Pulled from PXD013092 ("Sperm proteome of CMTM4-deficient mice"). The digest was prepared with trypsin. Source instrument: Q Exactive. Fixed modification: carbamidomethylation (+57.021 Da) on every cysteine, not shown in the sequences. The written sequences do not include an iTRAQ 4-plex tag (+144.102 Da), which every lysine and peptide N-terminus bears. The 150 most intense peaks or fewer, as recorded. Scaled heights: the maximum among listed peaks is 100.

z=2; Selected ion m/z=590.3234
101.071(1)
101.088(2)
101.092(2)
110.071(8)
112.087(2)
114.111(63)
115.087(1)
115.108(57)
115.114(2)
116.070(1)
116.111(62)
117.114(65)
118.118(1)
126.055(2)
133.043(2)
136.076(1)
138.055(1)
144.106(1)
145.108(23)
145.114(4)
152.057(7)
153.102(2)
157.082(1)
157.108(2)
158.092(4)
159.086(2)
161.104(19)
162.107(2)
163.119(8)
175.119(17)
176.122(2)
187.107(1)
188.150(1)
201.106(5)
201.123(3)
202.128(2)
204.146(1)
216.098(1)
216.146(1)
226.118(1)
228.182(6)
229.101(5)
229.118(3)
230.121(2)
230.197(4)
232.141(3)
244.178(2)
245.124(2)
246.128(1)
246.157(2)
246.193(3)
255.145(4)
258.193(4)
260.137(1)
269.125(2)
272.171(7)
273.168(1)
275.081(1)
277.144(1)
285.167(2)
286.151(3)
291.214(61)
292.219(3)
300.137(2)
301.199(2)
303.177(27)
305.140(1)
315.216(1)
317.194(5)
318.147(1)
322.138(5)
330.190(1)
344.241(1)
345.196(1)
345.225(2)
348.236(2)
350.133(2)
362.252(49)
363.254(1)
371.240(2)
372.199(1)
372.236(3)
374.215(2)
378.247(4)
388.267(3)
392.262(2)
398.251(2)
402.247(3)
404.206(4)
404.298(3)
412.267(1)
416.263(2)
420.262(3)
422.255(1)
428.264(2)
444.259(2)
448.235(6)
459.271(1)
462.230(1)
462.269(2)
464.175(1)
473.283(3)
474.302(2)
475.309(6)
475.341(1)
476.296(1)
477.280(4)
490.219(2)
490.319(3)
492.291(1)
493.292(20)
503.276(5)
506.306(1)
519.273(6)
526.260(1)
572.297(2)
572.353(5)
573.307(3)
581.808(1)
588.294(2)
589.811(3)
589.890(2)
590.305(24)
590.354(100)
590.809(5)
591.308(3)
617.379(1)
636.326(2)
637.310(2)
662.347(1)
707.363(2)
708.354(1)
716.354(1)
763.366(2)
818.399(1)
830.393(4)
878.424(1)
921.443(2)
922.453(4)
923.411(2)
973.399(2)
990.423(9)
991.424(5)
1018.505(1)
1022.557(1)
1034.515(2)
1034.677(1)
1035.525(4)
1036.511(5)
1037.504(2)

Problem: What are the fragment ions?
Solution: 117.11: tag reporter, 114.11: tag reporter, 116.11: tag reporter, 291.21: y1, 115.11: tag reporter, 362.25: y2, 145.11: intact tag, 258.19: b1, 922.45: y7, 230.20: a1, 292.22: y1 isotope, 473.28: b3, 133.04: immonium C(cam), 115.11: tag reporter, 636.33: y4, 345.23: b2, 707.36: y5, 476.30: y3, 818.40: b6, 581.81: precursor-17^2, 118.12: tag reporter isotope, 101.07: immonium Q, 363.25: y2 isotope, 459.27: y3-17, 344.24: y2-18

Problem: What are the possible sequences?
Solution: ISQACNAK
Match probability: 0.99
Could also be: none in contention

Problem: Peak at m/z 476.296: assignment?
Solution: That's y3 at m/z 476.296, in other words the last 3 residues (NAK), charge 1+.

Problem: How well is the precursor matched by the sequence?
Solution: That is an error of +0.1 ppm, since the calculated m/z is 590.3233.